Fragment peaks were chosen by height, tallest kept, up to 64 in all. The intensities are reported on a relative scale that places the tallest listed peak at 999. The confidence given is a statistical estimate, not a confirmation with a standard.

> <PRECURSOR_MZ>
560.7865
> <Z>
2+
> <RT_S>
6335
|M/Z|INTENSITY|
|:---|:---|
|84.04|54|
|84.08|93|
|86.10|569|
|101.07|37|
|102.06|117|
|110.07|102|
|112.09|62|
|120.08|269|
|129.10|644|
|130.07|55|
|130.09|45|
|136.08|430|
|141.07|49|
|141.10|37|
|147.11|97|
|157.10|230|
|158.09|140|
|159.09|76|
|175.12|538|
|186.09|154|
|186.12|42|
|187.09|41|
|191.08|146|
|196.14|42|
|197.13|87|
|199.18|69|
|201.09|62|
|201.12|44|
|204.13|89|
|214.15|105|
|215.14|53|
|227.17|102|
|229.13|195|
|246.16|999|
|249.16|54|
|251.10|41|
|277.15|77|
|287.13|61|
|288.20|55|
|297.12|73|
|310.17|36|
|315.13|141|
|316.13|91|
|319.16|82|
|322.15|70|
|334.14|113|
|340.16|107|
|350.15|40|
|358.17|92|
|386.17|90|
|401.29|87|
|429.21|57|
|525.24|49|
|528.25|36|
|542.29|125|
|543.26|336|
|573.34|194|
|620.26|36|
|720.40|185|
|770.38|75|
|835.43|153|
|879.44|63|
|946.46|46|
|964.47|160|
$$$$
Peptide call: GVEDFGDIIR (secure)
Theoretical neutral mass: 1119.5560 Da; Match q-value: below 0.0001; Neutral mass: 1119.558 Da
Interpreted peaks: [(175.12, "y1"), (288.20, "y2"), (401.29, "y3"), (573.34, "y5"), (720.40, "y6"), (835.43, "y7"), (964.47, "y8"), (157.10, "b2"), (946.46, "b9"), (158.09, "y1-NH3"), (129.10, "a2"), (84.04, "Imm-E-H2O"), (86.10, "Imm-L/I"), (102.06, "Imm-E"), (112.09, "Imm-R-NH3"), (120.08, "Imm-F")]

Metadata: Sampled organism(s): Arabidopsis thaliana. Recorded for this sample: material: seedlings; time: 8 days growth, 6 h biotin labelling; medium: liquid medium; extract: streptavidin-purified biotinylated proteins, on-bead trypsin digest. Cleavage enzyme: trypsin. Which instrument? Q Exactive Plus.